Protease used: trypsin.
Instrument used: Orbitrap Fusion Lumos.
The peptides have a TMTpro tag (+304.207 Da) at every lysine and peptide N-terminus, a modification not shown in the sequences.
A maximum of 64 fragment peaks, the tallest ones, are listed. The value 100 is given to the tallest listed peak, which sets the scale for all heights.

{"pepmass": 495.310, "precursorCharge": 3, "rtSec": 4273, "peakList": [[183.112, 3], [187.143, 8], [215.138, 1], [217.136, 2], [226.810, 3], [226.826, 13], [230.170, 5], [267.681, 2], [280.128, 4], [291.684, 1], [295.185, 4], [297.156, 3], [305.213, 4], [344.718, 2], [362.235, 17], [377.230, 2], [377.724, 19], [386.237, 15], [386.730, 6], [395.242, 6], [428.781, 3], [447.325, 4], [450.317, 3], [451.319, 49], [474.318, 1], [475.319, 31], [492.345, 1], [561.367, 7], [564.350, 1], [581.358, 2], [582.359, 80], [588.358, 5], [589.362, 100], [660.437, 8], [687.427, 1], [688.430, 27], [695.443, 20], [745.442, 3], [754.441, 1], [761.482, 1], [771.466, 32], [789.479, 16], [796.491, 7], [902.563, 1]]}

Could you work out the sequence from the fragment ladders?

The precursor at m/z 495.310, charge 3+, has a neutral mass of 1482.908 Da.

With water plus a proton (19.018) as the starting point, the y ladder from the C-terminus reads:
y1 451.319: +432.301 = K(+304.21)
y2 582.359: +131.040 = M
y3 695.443: +113.084 = L/I
y4 796.491: +101.048 = T
Interval from the last y ion to the full peptide (MH+): 687.42 = an unresolved gap

For the b series, read from the N-terminus and start from a proton (1.007):
b1 362.235: +361.228 = G with the terminal +304.21
b2 475.319: +113.084 = L/I
b3 589.362: +114.043 = N
b4 688.430: +99.068 = V
b5 789.479: +101.049 = T
b6 902.563: +113.084 = L/I
Delta mass, final b ion to full peptide (MH+ minus water): 563.34 = possibly K(+304.21) + M (order not shown)

GLNVTIMK, calculated mass 1482.909 Da, is the peptide that was matched. These steps cannot tell L from I.

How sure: 99%
Explained peaks:
internal TI-CO 187.143
internal TI 215.138
y2++ 291.684
cleaved tag 305.213
b1+ 362.235
a2+ 447.325
y1+ 451.319
b2+ 475.319
a3+ 561.367
y2-H2O+ 564.350
y2+ 582.359
b3+ 589.362
a4+ 660.437
b4+ 688.430
y3+ 695.443
a5+ 761.482
b5-H2O+ 771.466
b5+ 789.479
y4+ 796.491
b6+ 902.563